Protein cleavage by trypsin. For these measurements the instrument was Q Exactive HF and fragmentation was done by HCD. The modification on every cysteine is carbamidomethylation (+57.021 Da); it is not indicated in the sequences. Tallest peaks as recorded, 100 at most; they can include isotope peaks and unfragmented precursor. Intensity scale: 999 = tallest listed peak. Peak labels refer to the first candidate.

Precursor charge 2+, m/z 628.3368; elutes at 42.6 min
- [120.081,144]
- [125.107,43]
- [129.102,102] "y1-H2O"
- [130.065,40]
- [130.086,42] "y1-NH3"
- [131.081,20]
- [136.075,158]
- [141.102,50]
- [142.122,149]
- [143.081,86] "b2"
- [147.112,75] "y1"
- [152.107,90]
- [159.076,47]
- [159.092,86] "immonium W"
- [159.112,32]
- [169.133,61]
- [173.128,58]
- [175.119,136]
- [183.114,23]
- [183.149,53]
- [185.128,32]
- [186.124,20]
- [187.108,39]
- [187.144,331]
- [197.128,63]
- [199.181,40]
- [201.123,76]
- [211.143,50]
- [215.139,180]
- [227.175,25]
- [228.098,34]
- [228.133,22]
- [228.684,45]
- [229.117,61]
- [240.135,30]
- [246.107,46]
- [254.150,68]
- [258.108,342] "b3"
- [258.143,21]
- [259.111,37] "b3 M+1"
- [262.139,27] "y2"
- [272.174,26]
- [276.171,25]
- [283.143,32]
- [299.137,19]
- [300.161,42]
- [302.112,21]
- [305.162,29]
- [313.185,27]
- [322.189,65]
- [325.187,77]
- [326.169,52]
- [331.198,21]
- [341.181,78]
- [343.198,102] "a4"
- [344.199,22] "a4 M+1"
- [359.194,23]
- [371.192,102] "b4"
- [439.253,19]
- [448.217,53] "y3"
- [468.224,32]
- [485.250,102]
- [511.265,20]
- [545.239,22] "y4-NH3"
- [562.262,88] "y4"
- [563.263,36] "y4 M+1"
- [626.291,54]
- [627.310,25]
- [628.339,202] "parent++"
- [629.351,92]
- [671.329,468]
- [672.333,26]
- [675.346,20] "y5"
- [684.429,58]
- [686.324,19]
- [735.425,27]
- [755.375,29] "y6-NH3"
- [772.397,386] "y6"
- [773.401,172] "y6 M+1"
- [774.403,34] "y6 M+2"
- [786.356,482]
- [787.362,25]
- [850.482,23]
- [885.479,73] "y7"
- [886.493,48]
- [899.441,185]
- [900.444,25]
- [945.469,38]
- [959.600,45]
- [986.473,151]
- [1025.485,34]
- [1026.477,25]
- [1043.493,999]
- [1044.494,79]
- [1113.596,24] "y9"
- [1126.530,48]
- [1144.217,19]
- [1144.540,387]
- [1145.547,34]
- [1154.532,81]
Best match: AADLLPINWDK
Certainty: very strong
Other possibilities: none in contention
PTMs: none; Calculated monoisotopic mass: 1254.6608 Da; Matched intensity: 25%; Stretches of unproven order: none